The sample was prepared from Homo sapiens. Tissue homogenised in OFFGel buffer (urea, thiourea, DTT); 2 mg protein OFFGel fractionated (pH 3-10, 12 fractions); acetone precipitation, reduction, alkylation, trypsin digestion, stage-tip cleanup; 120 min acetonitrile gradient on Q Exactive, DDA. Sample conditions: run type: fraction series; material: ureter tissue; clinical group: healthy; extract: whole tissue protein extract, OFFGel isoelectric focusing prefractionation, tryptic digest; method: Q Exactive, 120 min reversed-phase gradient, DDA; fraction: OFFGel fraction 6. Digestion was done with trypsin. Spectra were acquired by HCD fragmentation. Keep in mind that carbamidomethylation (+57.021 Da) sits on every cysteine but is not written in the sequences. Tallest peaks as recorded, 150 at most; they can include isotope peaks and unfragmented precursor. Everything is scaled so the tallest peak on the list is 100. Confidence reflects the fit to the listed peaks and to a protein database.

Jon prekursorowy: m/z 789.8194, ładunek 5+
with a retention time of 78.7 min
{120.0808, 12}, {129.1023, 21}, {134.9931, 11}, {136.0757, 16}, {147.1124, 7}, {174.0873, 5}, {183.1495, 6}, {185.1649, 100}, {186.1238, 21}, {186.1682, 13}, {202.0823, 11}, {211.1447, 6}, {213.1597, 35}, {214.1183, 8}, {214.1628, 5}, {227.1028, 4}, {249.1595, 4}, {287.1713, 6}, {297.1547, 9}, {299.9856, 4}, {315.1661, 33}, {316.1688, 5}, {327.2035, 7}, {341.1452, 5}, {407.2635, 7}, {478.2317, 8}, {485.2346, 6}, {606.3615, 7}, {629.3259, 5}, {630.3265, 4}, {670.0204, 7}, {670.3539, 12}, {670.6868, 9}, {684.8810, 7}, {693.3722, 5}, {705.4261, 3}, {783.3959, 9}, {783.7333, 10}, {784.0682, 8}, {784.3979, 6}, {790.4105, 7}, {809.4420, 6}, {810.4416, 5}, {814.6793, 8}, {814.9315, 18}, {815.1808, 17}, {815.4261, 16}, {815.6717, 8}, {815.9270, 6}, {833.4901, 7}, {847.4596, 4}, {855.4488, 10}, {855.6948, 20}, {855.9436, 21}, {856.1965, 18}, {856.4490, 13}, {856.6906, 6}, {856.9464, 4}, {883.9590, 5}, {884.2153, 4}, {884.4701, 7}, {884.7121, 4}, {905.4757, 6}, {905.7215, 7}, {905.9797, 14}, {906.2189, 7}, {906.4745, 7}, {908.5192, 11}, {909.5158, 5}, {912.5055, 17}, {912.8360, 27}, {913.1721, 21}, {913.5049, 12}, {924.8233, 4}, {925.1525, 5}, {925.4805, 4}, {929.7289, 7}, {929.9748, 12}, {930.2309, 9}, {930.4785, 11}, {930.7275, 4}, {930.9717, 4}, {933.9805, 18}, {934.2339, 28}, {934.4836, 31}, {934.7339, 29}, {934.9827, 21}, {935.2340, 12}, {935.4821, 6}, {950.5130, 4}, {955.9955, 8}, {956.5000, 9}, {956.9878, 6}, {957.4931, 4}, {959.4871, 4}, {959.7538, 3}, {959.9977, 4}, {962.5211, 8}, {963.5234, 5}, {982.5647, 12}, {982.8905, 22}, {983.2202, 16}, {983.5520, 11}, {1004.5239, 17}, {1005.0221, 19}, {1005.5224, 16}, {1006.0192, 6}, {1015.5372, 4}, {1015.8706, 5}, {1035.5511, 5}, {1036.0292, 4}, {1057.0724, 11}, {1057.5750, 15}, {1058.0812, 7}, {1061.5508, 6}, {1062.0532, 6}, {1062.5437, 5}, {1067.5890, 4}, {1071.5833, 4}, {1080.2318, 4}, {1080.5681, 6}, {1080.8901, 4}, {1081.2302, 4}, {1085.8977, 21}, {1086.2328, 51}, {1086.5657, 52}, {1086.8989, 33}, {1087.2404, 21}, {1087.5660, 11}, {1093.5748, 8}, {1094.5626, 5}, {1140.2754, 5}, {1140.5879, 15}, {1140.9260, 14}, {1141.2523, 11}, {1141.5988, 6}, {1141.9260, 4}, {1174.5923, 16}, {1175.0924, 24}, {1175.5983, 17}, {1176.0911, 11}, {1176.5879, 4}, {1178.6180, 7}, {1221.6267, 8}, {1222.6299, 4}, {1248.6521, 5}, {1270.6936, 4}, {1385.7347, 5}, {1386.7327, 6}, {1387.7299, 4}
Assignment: LVNSLYPDGSKPVKVPENPPSMVFKQMEQVAQFLK [99%]
Calculated monoisotopic mass: 3944.0580 Da
From protein: Transgelin (TAGLN, Q01995)
Protein positions: 65-99
Species: Homo sapiens
Observed mass: 3944.061 Da
Stretches of unproven order: L1-V2, S4-L5, P7-G9, S10-K11, P12-V15, P16-E17, P20-K25, A31-Q32, F33-L34
Matched peaks: 147.1124 -> y1+ | 407.2635 -> y3+ | 606.3615 -> y5+ | 705.4261 -> y6+ | 833.4901 -> y7+ | 962.5211 -> y8+ | 1093.5748 -> y9+ | 1221.6267 -> y10+ | 955.9955 -> y16++ | 1004.5239 -> y17++ | 670.0204 -> y17+++ | 1061.5508 -> y18++ | 783.3959 -> y20+++ | 1085.8977 -> y29+++ | 1140.2754 -> y30+++ | 213.1597 -> b2+ | 327.2035 -> b3+ | 959.4871 -> b9+ | 1174.5923 -> b11+ | 912.5055 -> b17++ | 129.1023 -> y1-H2O+ | 855.4488 -> y14-NH3++ | 185.1649 -> a2+ | 297.1547 -> int. NSL-H2O | 315.1661 -> int. NSL | 341.1452 -> int. PEN | 478.2317 -> int. NSLY | 485.2346 -> int. PDGSK | 120.0808 -> F immonium | 136.0757 -> Y immonium | 186.1682 -> a2+ 13C | 214.1628 -> b2+ 13C | 316.1688 -> int. NSL 13C | 670.3539 -> y17+++ 13C | 670.6868 -> y17+++ 13C2 | 783.7333 -> y20+++ 13C | 784.0682 -> y20+++ 13C2 | 784.3979 -> y20+++ 13C3 | 956.5000 -> y16++ 13C | 963.5234 -> y8+ 13C | 1005.0221 -> y17++ 13C | 1005.5224 -> y17++ 13C2 | 1006.0192 -> y17++ 13C3 | 1062.0532 -> y18++ 13C | 1086.2328 -> y29+++ 13C | 1086.5657 -> y29+++ 13C2 | 1086.8989 -> y29+++ 13C3 | 1175.5983 -> b11+ 13C | 1222.6299 -> y10+ 13C